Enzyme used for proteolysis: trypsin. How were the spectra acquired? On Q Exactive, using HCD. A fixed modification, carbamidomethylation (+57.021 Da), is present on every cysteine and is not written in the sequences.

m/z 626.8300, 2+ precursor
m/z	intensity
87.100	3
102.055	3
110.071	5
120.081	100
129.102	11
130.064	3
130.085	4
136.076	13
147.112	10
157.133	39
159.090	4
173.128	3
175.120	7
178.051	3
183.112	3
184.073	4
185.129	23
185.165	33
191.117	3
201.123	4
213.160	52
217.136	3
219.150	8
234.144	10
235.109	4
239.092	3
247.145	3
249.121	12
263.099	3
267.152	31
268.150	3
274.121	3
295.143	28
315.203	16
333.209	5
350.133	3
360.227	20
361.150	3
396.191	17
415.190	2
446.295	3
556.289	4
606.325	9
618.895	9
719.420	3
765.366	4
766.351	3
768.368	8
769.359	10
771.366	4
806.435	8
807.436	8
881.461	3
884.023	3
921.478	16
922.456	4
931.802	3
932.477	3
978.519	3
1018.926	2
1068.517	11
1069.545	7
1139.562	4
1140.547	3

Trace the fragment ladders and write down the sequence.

The precursor has m/z 626.8300 and charge 2+, which gives a neutral mass of 1251.645 Da.

Reading the y ions from the C-terminus, with water plus a proton (19.018) as the start:
y1 147.112: +128.094 = K
y2 234.144: +87.032 = S
y3 333.209: +99.065 = V
y4 446.295: +113.086 = L/I
y5 606.325: +160.030 = C(+57.02)
y6 719.420: +113.095 = L/I
y7 806.435: +87.015 = S
y8 921.478: +115.043 = D
Subtracting the last y ion from MH+: 331.17 = an unresolved gap

Combined: <gap 331.17>DSLCLVSK. These steps give only the mass of each gap. Any L could be I.

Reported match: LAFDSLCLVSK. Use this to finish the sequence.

331.17 Da is LAF, whose residues add up to 331.190.
Whole peptide: calculated 1251.653 Da, measured 1251.645.

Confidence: 0.99
Assignments:
- imm. F, 120.081
- y1-H2O+, 129.102
- y1-NH3+, 130.085
- y1+, 147.112
- a2+, 157.133
- b2+, 185.129
- y2+, 234.144
- y3-H2O+, 315.203
- y3+, 333.209
- internal-FDS, 350.133
- internal-SLC, 361.150
- y4+, 446.295
- y5+, 606.325
- y6+, 719.420
- y7+, 806.435
- y8+, 921.478
- y10+, 1139.562